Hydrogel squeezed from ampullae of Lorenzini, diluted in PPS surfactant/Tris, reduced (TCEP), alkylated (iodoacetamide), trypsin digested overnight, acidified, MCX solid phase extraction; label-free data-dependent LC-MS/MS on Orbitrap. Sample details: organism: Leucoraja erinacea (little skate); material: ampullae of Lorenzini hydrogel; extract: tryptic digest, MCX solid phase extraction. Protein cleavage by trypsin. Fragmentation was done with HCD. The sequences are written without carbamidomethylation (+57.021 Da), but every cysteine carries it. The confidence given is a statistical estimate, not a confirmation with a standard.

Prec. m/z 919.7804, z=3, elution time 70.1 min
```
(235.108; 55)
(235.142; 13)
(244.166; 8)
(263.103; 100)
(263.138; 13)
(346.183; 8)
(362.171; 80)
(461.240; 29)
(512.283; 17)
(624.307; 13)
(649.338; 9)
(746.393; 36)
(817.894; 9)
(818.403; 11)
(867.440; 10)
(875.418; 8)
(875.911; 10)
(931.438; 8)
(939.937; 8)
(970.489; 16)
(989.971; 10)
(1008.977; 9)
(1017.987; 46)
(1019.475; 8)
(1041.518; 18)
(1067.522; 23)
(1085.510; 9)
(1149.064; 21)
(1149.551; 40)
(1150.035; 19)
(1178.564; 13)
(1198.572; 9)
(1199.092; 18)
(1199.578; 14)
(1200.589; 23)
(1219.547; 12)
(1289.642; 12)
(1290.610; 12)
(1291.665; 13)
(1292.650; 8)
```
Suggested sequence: DFVVYVGVEDLDDLHASHPHHVEK
Confidence: 0.99
Modified residues: none
Chemical formula: C124H181N33O39
Monoisotopic mass: 2756.3194 Da
Precursor mass error: -0.0 ppm
Share of listed intensity explained: 71%
Bonds covered: 15 of 23
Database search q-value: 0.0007
Fragment ions: 263.103 (b(2)), 362.171 (b(3)), 235.108 (a(2)), 1017.987 (y(18)++), 746.393 (y(6)), 461.240 (b(4)), 1067.522 (y(19)++), 1149.064 (y(20)++), 1041.518 (y(9)), 512.283 (y(4)), 970.489 (y(8)), 235.142 (internal-VY-CO), 1291.665 (y(11)), 1178.564 (y(10)), 624.307 (b(5)), 263.138 (internal-VY), 1008.977 (y(18)-H2O++), 817.894 (y(14)++), 1198.572 (y(21)++), 649.338 (y(5)), 939.937 (y(16)++), 875.418 (y(15)++), 931.438 (y(16)-NH3++)